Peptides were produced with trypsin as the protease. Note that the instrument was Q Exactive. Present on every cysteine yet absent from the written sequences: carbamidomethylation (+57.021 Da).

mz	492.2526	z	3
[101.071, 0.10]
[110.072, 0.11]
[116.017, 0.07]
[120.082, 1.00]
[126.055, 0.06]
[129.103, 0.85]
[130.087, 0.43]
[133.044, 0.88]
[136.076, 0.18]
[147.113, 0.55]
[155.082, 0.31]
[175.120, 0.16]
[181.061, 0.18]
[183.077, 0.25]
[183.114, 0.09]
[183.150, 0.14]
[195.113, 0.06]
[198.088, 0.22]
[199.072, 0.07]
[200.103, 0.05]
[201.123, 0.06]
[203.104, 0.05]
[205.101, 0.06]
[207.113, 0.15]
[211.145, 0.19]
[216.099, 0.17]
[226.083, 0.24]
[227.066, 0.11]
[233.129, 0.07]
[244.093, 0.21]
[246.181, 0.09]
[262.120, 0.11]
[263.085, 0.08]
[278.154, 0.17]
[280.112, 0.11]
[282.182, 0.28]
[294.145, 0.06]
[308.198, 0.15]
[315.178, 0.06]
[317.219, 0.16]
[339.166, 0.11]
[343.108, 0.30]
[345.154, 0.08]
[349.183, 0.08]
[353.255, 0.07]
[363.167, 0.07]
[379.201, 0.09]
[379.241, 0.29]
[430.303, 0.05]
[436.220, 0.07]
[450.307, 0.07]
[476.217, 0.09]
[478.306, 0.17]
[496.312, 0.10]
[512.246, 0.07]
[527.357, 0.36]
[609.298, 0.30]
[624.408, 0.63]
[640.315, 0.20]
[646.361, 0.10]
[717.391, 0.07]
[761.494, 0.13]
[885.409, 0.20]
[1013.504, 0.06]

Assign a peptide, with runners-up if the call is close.
INSFKFEPYSSR
Certainty: 0.95

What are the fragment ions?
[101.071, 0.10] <unknown>
[110.072, 0.11] <unknown>
[116.017, 0.07] <unknown>
[120.082, 1.00] <imm F>
[126.055, 0.06] <unknown>
[129.103, 0.85] <unknown>
[130.087, 0.43] <unknown>
[133.044, 0.88] <unknown>
[136.076, 0.18] <imm Y>
[147.113, 0.55] <unknown>
[155.082, 0.31] <unknown>
[175.120, 0.16] <y1>
[181.061, 0.18] <unknown>
[183.077, 0.25] <unknown>
[183.114, 0.09] <unknown>
[183.150, 0.14] <unknown>
[195.113, 0.06] <unknown>
[198.088, 0.22] <unknown>
[199.072, 0.07] <unknown>
[200.103, 0.05] <unknown>
[201.123, 0.06] <unknown>
[203.104, 0.05] <unknown>
[205.101, 0.06] <unknown>
[207.113, 0.15] <unknown>
[211.145, 0.19] <unknown>
[216.099, 0.17] <unknown>
[226.083, 0.24] <unknown>
[227.066, 0.11] <unknown>
[233.129, 0.07] <unknown>
[244.093, 0.21] <unknown>
[246.181, 0.09] <unknown>
[262.120, 0.11] <unknown>
[263.085, 0.08] <unknown>
[278.154, 0.17] <unknown>
[280.112, 0.11] <unknown>
[282.182, 0.28] <unknown>
[294.145, 0.06] <unknown>
[308.198, 0.15] <unknown>
[315.178, 0.06] <unknown>
[317.219, 0.16] <unknown>
[339.166, 0.11] <unknown>
[343.108, 0.30] <unknown>
[345.154, 0.08] <unknown>
[349.183, 0.08] <y3>
[353.255, 0.07] <unknown>
[363.167, 0.07] <unknown>
[379.201, 0.09] <unknown>
[379.241, 0.29] <unknown>
[430.303, 0.05] <unknown>
[436.220, 0.07] <unknown>
[450.307, 0.07] <unknown>
[476.217, 0.09] <unknown>
[478.306, 0.17] <unknown>
[496.312, 0.10] <unknown>
[512.246, 0.07] <y4>
[527.357, 0.36] <unknown>
[609.298, 0.30] <y5>
[624.408, 0.63] <unknown>
[640.315, 0.20] <unknown>
[646.361, 0.10] <unknown>
[717.391, 0.07] <unknown>
[761.494, 0.13] <unknown>
[885.409, 0.20] <y7>
[1013.504, 0.06] <y8>
Likely also present: QDLPPLAVK (2+), giving 147.113 y1; 244.093 b2; 246.181 y2; 317.219 y3; 430.303 y4; 527.357 y5; 624.408 y6